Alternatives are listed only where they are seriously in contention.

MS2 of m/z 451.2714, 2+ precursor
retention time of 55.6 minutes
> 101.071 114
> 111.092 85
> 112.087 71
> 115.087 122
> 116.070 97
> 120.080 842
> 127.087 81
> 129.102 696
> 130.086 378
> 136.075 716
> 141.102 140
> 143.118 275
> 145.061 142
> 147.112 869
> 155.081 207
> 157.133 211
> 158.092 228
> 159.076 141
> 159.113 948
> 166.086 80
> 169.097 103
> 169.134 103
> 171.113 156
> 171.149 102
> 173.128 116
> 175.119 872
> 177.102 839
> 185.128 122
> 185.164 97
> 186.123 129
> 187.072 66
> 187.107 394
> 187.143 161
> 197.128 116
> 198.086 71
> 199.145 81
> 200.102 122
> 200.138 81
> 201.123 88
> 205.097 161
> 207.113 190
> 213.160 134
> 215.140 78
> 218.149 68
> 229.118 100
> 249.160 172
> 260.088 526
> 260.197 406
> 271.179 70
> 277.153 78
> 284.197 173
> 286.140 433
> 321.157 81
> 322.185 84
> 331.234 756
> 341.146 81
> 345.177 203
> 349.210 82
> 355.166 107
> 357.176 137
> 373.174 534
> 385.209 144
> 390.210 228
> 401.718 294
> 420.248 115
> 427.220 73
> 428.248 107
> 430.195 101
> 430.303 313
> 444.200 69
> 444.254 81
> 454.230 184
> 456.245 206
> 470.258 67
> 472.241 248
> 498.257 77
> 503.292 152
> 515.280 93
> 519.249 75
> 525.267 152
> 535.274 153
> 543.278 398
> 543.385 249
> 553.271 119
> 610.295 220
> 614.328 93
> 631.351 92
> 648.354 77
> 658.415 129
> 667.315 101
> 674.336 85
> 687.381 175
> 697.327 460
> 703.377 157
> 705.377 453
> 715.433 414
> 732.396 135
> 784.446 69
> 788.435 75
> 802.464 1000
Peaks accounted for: 147.112 is y1, 260.197 is y2, 331.234 is y3, 430.303 is y4, 543.385 is y5, 658.415 is y6, 715.433 is y7, 802.464 is y8, 187.107 is b2, 472.241 is b5, 129.102 is y1-H2O, 130.086 is y1-NH3, 169.097 is b2-H2O, 341.146 is b4-H2O, 454.230 is b5-H2O, 159.113 is a2, 260.088 is int SGD, 284.197 is int LVA, 286.140 is int GDL, 373.174 is int SGDL, 385.209 is int GDLV
Candidates, best first:
- VSGDLVALK, 0.99
Modifications: none | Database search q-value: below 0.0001 | Protein's organism: Homo sapiens | Measured neutral mass: 900.528 Da

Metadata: Sample species: Homo sapiens. Peptides were produced with trypsin as the protease. Fragmentation: HCD; instrument: Orbitrap Fusion Lumos.